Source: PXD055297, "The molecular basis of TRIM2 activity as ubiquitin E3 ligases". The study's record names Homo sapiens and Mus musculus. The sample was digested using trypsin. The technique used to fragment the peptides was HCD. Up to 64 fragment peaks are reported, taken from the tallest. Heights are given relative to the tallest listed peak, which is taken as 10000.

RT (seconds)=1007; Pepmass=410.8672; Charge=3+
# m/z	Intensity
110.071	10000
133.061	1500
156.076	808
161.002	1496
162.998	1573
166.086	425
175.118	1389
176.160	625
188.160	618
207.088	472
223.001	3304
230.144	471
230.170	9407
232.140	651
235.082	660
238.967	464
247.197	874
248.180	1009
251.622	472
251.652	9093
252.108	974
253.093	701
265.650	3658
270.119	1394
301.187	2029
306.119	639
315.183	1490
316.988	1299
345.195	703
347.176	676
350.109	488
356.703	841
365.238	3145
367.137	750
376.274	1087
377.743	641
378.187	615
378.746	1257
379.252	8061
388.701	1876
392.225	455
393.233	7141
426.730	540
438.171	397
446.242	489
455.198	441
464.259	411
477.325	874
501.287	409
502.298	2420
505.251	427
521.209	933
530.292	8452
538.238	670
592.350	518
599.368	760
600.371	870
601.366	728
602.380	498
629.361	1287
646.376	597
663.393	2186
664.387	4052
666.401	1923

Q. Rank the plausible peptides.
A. (+229.16)-YHVM(+15.99)ANHN
Est. probability: 99%

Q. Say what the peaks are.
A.
133.061  y1
270.119  y2
455.198  y4
393.233  b1
530.292  b2
265.650  b2^2
629.361  b3
315.183  b3^2
388.701  b4^2
252.108  y2-H2O
253.093  y2-NH3
367.137  y3-NH3
438.171  y4-NH3
538.238  y5-CH4SO
365.238  a1
502.298  a2
601.366  a3
110.071  imm. H
230.170  whole tag

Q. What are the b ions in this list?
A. b1, b2, b3 and b4.

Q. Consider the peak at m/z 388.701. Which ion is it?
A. m/z 388.701 is assigned as b4^2, that is, the first 4 residues (YHVM), charge 2+.

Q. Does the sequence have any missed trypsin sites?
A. No missed sites.

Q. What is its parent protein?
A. Zinc finger protein 512 (ZNF512, Q96ME7, Homo sapiens), residues 214 to 221; number of other genes with the same peptide: 2.